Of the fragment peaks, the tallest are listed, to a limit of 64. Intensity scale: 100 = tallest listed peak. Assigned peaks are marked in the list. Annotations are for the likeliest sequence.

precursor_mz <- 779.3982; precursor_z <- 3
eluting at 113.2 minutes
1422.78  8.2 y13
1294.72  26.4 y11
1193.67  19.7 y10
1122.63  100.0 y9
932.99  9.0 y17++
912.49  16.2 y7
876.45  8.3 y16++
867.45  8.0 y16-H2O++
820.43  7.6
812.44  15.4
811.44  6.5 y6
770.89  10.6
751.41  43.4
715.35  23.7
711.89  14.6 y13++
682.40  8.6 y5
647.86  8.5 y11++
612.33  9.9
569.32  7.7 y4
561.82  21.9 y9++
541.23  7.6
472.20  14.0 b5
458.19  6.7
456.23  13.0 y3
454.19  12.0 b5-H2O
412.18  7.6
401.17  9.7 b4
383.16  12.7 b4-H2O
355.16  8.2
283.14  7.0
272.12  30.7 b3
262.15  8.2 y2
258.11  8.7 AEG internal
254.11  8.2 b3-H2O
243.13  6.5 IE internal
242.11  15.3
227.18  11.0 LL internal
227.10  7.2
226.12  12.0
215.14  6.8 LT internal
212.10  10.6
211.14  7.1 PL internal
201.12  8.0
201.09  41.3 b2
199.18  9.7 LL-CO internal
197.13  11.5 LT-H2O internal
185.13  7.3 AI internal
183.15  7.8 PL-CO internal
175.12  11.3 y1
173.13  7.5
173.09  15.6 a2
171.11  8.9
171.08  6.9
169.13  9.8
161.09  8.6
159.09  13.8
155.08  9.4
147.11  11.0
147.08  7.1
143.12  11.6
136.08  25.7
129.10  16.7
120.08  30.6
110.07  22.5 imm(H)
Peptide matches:
- EAAEAIEAEGATAPLTELLH(+57.02)SR	fairly high, 90%
Chemical formula: C99H162N28O37 | Error: +3.1 ppm | Explained intensity: 59% | Backbone bonds with an ion: 16 of 21 | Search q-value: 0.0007 | Source protein: Catenin beta-1 (CTNNB1, Q0VCX4) | Protein positions: 626-647 | Organism: Bos taurus

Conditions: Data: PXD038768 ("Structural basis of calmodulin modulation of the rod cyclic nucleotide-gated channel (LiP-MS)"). Sample: Bos taurus. Recorded for this sample: material: rod outer segment membranes. The protein sample was treated with trypsin for digestion. How were the spectra acquired? On Orbitrap Exploris 480, using HCD.